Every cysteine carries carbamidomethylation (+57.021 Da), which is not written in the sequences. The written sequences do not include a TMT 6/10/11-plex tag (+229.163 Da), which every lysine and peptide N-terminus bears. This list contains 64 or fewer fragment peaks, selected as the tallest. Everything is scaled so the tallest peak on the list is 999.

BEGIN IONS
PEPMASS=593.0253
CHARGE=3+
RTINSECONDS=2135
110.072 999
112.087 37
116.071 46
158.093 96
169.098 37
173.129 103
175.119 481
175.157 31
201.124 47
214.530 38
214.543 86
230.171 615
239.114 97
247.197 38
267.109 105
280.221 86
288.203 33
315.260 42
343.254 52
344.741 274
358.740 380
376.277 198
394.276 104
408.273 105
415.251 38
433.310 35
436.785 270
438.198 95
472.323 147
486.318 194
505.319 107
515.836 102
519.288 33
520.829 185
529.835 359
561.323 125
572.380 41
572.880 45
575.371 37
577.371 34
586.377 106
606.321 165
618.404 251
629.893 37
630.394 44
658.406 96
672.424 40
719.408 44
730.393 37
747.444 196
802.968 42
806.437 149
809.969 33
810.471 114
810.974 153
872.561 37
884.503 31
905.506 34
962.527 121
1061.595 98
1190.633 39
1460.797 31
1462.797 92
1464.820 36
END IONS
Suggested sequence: KEVGVSISGSTVR, probability 0.99
Chemical formula: C71[13C]8H139N19[15N]2O24 | Precursor error: +1.7 ppm | Intensity explained: 47% | Bonds covered: 10 of 12 | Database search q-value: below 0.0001 | Source protein: Titin (Ttn, A2ASS6) | Residues: 903-915 | Taxon: Mus musculus | Observed mass: 1776.054 Da | Residues the ladder does not order: S10-V12
Annotation: 230.171: whole tag, 175.119: y1, 358.740: b2(2+), 529.835: b6(2+), 436.785: b4(2+), 486.318: b5(2+), 520.829: b6-H2O(2+), 606.321: y6, 806.437: y8, 962.527: y10, 586.377: b7(2+), 408.273: b3(2+), 1061.595: y11, 158.093: y1-NH3, 658.406: b9(2+), 630.394: b8(2+) M+1, 719.408: y7, 1190.633: y12, 112.087: imm R-NH3, 629.893: b8(2+), 872.561: b4, 577.371: b7-H2O(2+), 905.506: y9, 519.288: y5

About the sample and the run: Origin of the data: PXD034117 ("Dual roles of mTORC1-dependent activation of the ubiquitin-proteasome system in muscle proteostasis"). Species: Mus musculus. Sample details: material: skeletal muscle. The proteins had been digested by trypsin. The mass spectrometer was Q Exactive HF.